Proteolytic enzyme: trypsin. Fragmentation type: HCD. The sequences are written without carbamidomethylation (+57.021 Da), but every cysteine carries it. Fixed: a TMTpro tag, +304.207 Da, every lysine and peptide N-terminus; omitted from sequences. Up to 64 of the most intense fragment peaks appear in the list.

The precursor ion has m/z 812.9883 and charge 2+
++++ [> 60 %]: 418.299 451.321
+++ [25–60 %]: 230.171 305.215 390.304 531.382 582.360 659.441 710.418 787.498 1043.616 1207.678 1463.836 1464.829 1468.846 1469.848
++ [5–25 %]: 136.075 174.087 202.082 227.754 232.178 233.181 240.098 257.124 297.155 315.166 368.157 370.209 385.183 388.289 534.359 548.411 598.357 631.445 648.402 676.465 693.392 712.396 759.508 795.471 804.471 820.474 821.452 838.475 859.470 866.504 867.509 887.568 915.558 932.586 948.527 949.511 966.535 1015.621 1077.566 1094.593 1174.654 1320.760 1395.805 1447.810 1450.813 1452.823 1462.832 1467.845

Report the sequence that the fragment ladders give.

The precursor appears at m/z 812.9883 with charge 2+; its neutral mass is 1623.962 Da.

y ladder as read from the C-terminus, with water plus a proton (19.018) as the base:
y1 451.321: +432.303 = K(+304.21)
y2 582.360: +131.039 = M
y3 710.418: +128.058 = Q
y4 838.475: +128.057 = Q
y5 966.535: +128.060 = Q
y6 1094.593: +128.058 = Q
y7 1207.678: +113.085 = L/I
Difference between MH+ and the last y ion: 417.29 = L/I with the terminal +304.21

b fragments, read from the N-terminus, starting with one proton (1.007):
b1 418.299: +417.292 = L/I with the terminal +304.21
b2 531.382: +113.083 = L/I
b3 659.441: +128.059 = Q
b4 787.498: +128.057 = Q
b5 915.558: +128.060 = Q
b6 1043.616: +128.058 = Q
b7 1174.654: +131.038 = M
Mass difference, last b ion to MH+ minus H2O: 432.30 = K(+304.21)

The peptide that matches is ILQQQQMK, with a calculated mass of 1623.963 Da. These steps cannot tell L from I.

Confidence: very high, 99%
Labelled peaks: y1 = 451.321, y2 = 582.360, y3 = 710.418, y4 = 838.475, y5 = 966.535, y6 = 1094.593, y7 = 1207.678, b1 = 418.299, b2 = 531.382, b3 = 659.441, b4 = 787.498, b5 = 915.558, b6 = 1043.616, b7 = 1174.654, y3-17 = 693.392, y4-17 = 821.452, y5-17 = 949.511, y6-17 = 1077.566, a1 = 390.304, a3 = 631.445, a4 = 759.508, a5 = 887.568, a6 = 1015.621, precursor-17(2+) = 804.471, internal QQ = 257.124, internal LQQ = 370.209, internal QQQ = 385.183, whole tag = 305.215